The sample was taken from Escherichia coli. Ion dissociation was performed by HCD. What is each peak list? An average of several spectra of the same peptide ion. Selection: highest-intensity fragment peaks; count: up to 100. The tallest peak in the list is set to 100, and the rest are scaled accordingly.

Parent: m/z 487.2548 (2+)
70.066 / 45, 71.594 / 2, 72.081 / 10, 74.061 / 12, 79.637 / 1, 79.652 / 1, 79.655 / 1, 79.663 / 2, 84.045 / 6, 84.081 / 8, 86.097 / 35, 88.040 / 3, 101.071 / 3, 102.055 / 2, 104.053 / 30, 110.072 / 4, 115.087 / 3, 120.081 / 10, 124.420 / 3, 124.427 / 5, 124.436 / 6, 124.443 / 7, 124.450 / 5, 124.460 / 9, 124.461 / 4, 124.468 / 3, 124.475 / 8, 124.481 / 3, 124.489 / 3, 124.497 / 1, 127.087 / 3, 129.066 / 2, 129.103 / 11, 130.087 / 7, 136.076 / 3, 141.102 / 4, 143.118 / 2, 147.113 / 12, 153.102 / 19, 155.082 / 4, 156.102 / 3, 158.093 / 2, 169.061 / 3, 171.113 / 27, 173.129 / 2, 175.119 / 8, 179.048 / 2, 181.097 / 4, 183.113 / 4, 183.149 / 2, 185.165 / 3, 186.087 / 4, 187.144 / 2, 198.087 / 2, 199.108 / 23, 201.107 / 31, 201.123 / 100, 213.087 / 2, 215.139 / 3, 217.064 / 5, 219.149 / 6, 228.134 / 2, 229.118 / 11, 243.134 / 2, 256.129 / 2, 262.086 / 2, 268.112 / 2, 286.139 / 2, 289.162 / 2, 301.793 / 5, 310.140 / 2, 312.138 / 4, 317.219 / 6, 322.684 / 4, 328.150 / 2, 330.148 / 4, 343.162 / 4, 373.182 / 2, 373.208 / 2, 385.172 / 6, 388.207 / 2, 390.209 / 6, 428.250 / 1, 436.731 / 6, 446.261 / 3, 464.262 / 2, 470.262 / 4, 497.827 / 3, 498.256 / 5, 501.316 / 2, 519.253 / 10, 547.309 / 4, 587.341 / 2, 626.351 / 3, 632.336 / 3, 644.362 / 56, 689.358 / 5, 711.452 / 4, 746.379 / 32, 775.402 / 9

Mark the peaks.
y1	147.113
y3	317.219
y4	446.261
y5	547.309
y6	644.362
y6^2	322.684
y7	775.402
y7^2	388.207
y8^2	436.731
b2	199.108
b3	330.148
y1-H2O	129.103
y1-NH3	130.087
y4-H2O	428.250
y6-H2O	626.351
b2-H2O	181.097
b3-H2O	312.138
a1	74.061
a2	171.113
int. PTE-H2O	310.140
int. PTE	328.150
int. PTEG	385.172
int. PTEGI	498.256
imm. P	70.066
imm. E-H2O	84.045
imm. K-NH3	84.081
imm. L/I	86.097
imm. E	102.055
imm. M	104.053

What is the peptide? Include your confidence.
TPMPTEGIK (confident, 99%)